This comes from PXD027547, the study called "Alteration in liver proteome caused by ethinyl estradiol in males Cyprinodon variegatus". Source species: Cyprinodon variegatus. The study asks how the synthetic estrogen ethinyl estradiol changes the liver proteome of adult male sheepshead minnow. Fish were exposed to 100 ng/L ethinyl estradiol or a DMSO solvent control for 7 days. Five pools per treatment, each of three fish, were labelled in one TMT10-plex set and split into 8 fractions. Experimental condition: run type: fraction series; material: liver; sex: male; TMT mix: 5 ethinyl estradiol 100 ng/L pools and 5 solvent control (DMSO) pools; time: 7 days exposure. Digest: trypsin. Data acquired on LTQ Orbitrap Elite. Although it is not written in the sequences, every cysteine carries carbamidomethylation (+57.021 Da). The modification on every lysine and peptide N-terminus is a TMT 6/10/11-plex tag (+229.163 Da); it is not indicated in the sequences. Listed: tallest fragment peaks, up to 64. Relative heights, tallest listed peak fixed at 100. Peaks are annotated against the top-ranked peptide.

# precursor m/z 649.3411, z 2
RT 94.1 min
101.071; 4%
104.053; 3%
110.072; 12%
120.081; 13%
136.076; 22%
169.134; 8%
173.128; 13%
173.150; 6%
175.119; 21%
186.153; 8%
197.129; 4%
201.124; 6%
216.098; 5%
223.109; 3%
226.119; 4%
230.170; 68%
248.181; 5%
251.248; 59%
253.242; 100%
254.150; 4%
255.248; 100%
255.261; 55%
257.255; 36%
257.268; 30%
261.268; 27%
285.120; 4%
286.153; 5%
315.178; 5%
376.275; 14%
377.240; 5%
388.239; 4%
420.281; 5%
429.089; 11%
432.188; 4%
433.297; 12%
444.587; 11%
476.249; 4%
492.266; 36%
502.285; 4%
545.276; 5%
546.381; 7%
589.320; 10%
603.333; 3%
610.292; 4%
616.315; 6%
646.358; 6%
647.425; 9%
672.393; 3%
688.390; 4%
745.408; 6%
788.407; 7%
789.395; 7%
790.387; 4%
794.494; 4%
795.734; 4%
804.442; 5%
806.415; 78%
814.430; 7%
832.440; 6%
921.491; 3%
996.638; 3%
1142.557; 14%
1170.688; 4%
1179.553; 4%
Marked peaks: 175.119: y(1)+ +R; 610.292: y(5)+; 806.415: y(7)+ +PV; 377.240: b(1)+ +F; 492.266: b(2)+ +D; 589.320: b(3)+ +P; 688.390: b(4)+ +V; 745.408: b(5)+ +G; 832.440: b(6)+ +S; 286.153: y(2)-NH3+; 788.407: y(7)-H2O+; 789.395: y(7)-NH3+; 814.430: b(6)-H2O+; 804.442: a(6)+; 254.150: int. PVG; 101.071: Imm-Q; 120.081: Imm-F; 136.076: Imm-Y; 230.170: whole tag
Assignment: FDPVGSYQR - secure
PTMs: only the fixed ones
Formula: C56[13C]4H89N14[15N]O17
Monoisotopic mass: 1296.6665 Da
Mass error: +0.9 ppm
Explained intensity: 33%
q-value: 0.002
Source protein: Proteasome subunit beta (A0A3Q2CSY2)
Measured neutral mass: 1296.668 Da
Specificity: one end was not made by the enzyme